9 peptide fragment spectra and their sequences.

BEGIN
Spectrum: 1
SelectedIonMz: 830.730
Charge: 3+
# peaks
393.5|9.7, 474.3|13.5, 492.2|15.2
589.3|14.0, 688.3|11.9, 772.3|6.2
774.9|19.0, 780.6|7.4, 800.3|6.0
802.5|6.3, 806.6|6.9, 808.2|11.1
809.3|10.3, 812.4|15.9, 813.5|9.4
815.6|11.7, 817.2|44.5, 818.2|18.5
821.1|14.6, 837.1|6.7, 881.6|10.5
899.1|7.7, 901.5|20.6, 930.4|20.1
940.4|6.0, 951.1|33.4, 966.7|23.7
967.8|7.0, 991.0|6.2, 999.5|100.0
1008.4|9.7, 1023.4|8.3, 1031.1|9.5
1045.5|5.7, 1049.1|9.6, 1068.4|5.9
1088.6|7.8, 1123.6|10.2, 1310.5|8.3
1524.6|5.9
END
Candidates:
1. DNYVPEVSALEQDVIEVDPETK selected as M+1 - probable
Modified residues: none
Share of listed intensity explained: 54%
Annotated peaks: 474.3: y4, 688.3: y6 +VD, 930.4: y8 +IE, 999.5: y18²⁺, 1049.1: y19²⁺ +V, 492.2: b4, 1088.6: b10, 780.6: b14²⁺, 901.5: b16²⁺ +IE, 1008.4: b18²⁺ +VD, 589.3: y5 or b5, 817.2: b7 or y7, 951.1: y17²⁺ or b17²⁺

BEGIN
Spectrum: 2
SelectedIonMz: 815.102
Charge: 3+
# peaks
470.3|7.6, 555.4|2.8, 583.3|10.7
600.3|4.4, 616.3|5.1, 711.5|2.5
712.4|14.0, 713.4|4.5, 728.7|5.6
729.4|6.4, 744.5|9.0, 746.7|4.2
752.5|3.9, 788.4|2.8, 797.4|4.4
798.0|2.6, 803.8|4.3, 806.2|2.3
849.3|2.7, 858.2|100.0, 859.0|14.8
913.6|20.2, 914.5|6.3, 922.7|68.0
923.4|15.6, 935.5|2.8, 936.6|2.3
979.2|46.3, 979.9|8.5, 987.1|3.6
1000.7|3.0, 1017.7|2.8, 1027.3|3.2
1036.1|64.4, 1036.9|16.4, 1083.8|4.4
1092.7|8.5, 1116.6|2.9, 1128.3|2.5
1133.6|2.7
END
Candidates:
1. GMALNLEPDNVGVVVFGN(+0.98)DKLIK - probable
Modified residues: deamidation on N18
Share of listed intensity explained: 68%
Annotated peaks: 616.3: y5, 788.4: y7 +GN(+0.98), 935.5: y8 +F, 1133.6: y10 +VV, 858.2: y16²⁺, 922.7: y17²⁺ +E, 979.2: y18²⁺ +L, 1128.3: y21²⁺ +ALN, 600.3: b6, 729.4: b7 +E, 1116.6: y10-NH3, 583.3: b6-NH3, 712.4: b7-NH3, 1036.1: y19²⁺ or b20²⁺, 1092.7: b21²⁺ or y20²⁺

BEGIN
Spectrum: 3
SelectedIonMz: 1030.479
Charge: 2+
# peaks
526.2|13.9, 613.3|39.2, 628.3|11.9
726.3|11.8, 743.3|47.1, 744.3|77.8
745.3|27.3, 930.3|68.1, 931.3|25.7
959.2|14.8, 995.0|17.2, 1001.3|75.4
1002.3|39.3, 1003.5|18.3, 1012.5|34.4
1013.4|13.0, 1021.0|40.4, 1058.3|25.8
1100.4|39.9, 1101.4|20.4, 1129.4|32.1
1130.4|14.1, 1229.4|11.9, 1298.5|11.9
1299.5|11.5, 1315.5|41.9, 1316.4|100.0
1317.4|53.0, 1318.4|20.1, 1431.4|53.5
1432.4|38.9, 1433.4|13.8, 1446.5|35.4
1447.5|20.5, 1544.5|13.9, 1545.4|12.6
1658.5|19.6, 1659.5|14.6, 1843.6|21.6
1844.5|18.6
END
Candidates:
1. SKGQNLDSEVAWMSSYEK selected as M+1 - confident
Modified residues: none
Share of listed intensity explained: 90%
Annotated peaks: 526.2: y4, 613.3: y5 +S, 744.3: y6 +M, 930.3: y7 +W, 1001.3: y8 +A, 1100.4: y9 +V, 1229.4: y10 +E, 1316.4: y11 +S, 1431.4: y12 +D, 1544.5: y13 +L, 1658.5: y14 +N, 1843.6: y16 +GQ, 628.3: b6, 743.3: b7 +D, 959.2: b9 +SE, 1058.3: b10 +V, 1129.4: b11 +A, 1315.5: b12 +W, 1446.5: b13 +M, 726.3: b7-NH3, 1298.5: b12-NH3, 1021.0: prec-H2O²⁺, 745.3: y6+i, 931.3: y7+i, 1002.3: y8+i, 1101.4: y9+i, 1130.4: b11+i, 1299.5: b12-NH3+i, 1317.4: y11+i, 1432.4: y12+i, 1447.5: b13+i, 1545.4: y13+i, 1659.5: y14+i, 1844.5: y16+i

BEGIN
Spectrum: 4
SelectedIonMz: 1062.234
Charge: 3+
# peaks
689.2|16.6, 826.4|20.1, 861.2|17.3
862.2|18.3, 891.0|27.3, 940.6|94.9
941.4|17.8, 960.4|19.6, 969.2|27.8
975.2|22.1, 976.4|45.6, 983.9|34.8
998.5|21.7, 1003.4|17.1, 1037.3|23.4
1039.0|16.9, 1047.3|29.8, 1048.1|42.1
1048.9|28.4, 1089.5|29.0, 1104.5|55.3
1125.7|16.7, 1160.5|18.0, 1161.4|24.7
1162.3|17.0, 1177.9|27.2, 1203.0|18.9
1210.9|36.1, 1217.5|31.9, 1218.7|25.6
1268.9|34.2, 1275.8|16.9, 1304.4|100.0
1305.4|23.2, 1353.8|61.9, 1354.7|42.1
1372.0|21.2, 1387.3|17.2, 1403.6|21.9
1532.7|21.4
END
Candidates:
1. SAPNKFEALAAHDSLVEVSGALNTIAVSLMK selected as M+1 - probable
Modified residues: none
Share of listed intensity explained: 61%
Annotated peaks: 862.2: y8, 976.4: y9 +N, 1089.5: y10 +L, 1160.5: y11 +A, 1217.5: y12 +G, 1403.6: y14 +VS, 1532.7: y15 +E, 826.4: b16²⁺, 891.0: b17²⁺ +E, 940.6: b18²⁺ +V, 983.9: b19²⁺ +S, 1048.1: b21²⁺ +GA, 1104.5: b22²⁺ +L, 1268.9: b25²⁺ +NTI, 1353.8: b27²⁺ +AV, 1039.0: b21-H2O²⁺, 1203.0: b24-H2O²⁺, 1003.4: b20-H2O²⁺ or y29-H2O³⁺, 1304.4: b26²⁺ or y13, 1218.7: y12+i

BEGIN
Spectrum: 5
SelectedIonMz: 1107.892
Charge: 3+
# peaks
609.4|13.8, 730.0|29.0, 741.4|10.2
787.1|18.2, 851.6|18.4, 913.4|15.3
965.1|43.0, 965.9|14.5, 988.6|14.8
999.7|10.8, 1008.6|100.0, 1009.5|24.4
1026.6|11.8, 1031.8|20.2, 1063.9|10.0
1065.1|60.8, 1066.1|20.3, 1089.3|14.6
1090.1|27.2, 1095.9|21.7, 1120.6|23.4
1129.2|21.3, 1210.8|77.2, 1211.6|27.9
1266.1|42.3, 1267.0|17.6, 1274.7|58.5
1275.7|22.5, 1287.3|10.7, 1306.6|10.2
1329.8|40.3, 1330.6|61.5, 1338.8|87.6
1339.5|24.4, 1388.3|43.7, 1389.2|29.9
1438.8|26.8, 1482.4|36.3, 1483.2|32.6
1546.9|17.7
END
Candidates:
1. EVESTVQQYQISGGLENPYTALTAHDLTKK selected as M+1 - confident
Modified residues: none
Share of listed intensity explained: 63%
Annotated peaks: 741.4: y6, 913.4: y8 +TA, 1026.6: y9 +L, 730.0: y13²⁺, 787.1: y14²⁺ +N, 851.6: y15²⁺ +E, 965.1: y18²⁺ +GGL, 1008.6: y19²⁺ +S, 1065.1: y20²⁺ +I, 1129.2: y21²⁺ +Q, 1210.8: y22²⁺ +Y, 1274.7: y23²⁺ +Q, 1338.8: y24²⁺ +Q, 1388.3: y25²⁺ +V, 1438.8: y26²⁺ +T, 1482.4: y27²⁺ +S, 988.6: y27³⁺, 1546.9: y28²⁺ +E, 1031.8: y28³⁺, 999.7: y19-H2O²⁺, 1329.8: y24-H2O²⁺

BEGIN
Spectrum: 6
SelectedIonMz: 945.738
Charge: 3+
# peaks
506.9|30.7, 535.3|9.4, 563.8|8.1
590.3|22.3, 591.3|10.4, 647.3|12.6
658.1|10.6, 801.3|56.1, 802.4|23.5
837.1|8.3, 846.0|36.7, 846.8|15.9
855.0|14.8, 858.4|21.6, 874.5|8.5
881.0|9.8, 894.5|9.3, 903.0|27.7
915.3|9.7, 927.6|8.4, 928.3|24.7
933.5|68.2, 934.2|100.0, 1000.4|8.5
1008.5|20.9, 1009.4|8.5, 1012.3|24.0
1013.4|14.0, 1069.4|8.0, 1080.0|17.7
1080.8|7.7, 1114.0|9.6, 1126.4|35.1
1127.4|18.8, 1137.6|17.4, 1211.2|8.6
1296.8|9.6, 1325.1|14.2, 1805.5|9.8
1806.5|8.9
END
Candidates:
1. QGGGGGFDNFHNSGFNDGGPGGPGGPGGFGR selected as M+1 - probable
Modified residues: none
Share of listed intensity explained: 63%
Annotated peaks: 590.3: y6, 647.3: y7 +G, 801.3: y9 +PG, 858.4: y10 +G, 915.3: y11 +G, 1012.3: y12 +P, 506.9: y12²⁺, 1069.4: y13 +G, 535.3: y13²⁺, 1126.4: y14 +G, 563.8: y14²⁺, 881.0: y20²⁺, 1080.0: y23²⁺ +NFH, 1137.6: y24²⁺ +D, 1211.2: y25²⁺ +F, 1296.8: y28²⁺ +GGG, 1325.1: y29²⁺ +G, 855.0: b17²⁺, 874.5: b18-H2O²⁺, 1008.5: b22-H2O²⁺, 1114.0: b25-H2O²⁺, 846.0: y27³⁺ or b17-H2O²⁺, 903.0: b19-H2O²⁺ or y30³⁺, 591.3: y6+i, 802.4: y9+i, 1013.4: y12+i, 1127.4: y14+i

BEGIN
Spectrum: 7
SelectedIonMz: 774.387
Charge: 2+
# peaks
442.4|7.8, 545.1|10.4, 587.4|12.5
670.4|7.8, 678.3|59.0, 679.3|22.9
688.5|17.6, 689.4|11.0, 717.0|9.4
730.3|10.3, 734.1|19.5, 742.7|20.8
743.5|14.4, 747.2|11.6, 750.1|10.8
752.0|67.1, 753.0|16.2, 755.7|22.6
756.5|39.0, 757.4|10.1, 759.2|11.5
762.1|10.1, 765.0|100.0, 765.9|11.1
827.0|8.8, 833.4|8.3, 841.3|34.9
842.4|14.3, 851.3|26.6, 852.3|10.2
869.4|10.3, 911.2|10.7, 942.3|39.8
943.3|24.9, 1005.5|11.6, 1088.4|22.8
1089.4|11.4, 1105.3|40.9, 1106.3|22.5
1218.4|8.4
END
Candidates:
1. VAGTLYTYPENYR selected as M+1 - confident
Modified residues: none
Share of listed intensity explained: 56%
Annotated peaks: 678.3: y5, 841.3: y6 +Y, 942.3: y7 +T, 1105.3: y8 +Y, 1218.4: y9 +L, 442.4: b5, 869.4: b8 +YTY, 1088.4: y8-NH3, 587.4: b6-H2O, 851.3: b8-H2O, 765.0: prec-H2O²⁺, 679.3: y5+i, 842.4: y6+i, 852.3: b8-H2O+i, 943.3: y7+i, 1089.4: y8-NH3+i, 1106.3: y8+i

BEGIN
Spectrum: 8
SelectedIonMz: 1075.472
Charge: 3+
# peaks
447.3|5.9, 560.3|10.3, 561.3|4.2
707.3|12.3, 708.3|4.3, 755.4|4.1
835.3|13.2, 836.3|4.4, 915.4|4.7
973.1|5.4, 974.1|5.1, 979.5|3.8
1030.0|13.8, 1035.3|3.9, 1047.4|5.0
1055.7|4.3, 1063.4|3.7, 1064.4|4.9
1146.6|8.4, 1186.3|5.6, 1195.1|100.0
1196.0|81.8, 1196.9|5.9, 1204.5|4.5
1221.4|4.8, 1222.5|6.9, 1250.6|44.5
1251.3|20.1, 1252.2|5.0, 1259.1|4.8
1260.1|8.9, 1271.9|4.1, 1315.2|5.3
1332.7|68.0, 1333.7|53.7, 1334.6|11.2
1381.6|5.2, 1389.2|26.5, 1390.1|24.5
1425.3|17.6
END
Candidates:
1. C(+45.99)PEALFQPSFLGMESC(+45.99)GIHETVYNSIMK selected as M+1 - probable
Modified residues: methylthio (MMTS) blocking on C1 and methylthio (MMTS) blocking on C16
Share of listed intensity explained: 45%
Annotated peaks: 755.4: y6, 1221.4: y10, 973.1: y17²⁺, 1146.6: y20²⁺ +SFL, 1195.1: y21²⁺ +P, 1259.1: y22²⁺ +Q, 1332.7: y23²⁺ +F, 1389.2: y24²⁺ +L, 447.3: b4, 560.3: b5 +L, 707.3: b6 +F, 835.3: b7 +Q, 1204.5: y10-NH3, 915.4: b8-NH3, 561.3: b5+i, 708.3: b6+i

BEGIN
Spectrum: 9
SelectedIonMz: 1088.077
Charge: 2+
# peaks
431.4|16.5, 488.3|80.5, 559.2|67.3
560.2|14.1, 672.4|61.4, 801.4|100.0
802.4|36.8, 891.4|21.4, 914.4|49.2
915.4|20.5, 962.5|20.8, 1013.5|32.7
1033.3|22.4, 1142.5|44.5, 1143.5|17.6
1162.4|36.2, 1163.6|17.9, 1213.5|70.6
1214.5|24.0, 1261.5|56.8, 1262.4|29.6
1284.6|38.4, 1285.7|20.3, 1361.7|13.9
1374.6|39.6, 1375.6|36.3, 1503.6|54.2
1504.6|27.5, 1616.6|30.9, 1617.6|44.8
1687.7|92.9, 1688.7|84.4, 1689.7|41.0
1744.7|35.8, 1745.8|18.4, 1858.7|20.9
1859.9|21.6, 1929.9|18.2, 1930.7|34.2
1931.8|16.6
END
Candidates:
1. LAAVMEYLAAEVLELAGNAAR - confident
Modified residues: none
Share of listed intensity explained: 90%
Cleavage: one end was not made by the enzyme
Annotated peaks: 431.4: y4, 488.3: y5 +G, 559.2: y6 +A, 672.4: y7 +L, 801.4: y8 +E, 914.4: y9 +L, 1013.5: y10 +V, 1142.5: y11 +E, 1213.5: y12 +A, 1284.6: y13 +A, 891.4: b8, 962.5: b9 +A, 1033.3: b10 +A, 1162.4: b11 +E, 1261.5: b12 +V, 1374.6: b13 +L, 1503.6: b14 +E, 1616.6: b15 +L, 1687.7: b16 +A, 1744.7: b17 +G, 1858.7: b18 +N, 1929.9: b19 +A, 560.2: y6+i, 802.4: y8+i, 915.4: y9+i, 1143.5: y11+i, 1163.6: b11+i, 1214.5: y12+i, 1262.4: b12+i, 1285.7: y13+i, 1375.6: b13+i, 1504.6: b14+i, 1688.7: b16+i, 1745.8: b17+i, 1859.9: b18+i

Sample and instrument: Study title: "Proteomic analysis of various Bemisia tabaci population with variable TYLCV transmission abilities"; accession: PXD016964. The sample analysed here came from Bemisia tabaci. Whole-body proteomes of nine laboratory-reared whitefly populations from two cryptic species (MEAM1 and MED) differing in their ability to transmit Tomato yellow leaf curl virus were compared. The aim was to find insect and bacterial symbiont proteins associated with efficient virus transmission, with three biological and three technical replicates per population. Adults ground in liquid nitrogen, TCA-acetone precipitation, urea solubilisation, DTT reduction, MMTS blocking, trypsin digestion, SPE desalting; nanoLC C18 on LTQ Orbitrap Velos, top-10 DDA, triplicate injections with blanks. Proteolysis was carried out with trypsin. Measurements were performed with LTQ Orbitrap Velos as the instrument. Fragment tolerance: 0.5 m/z.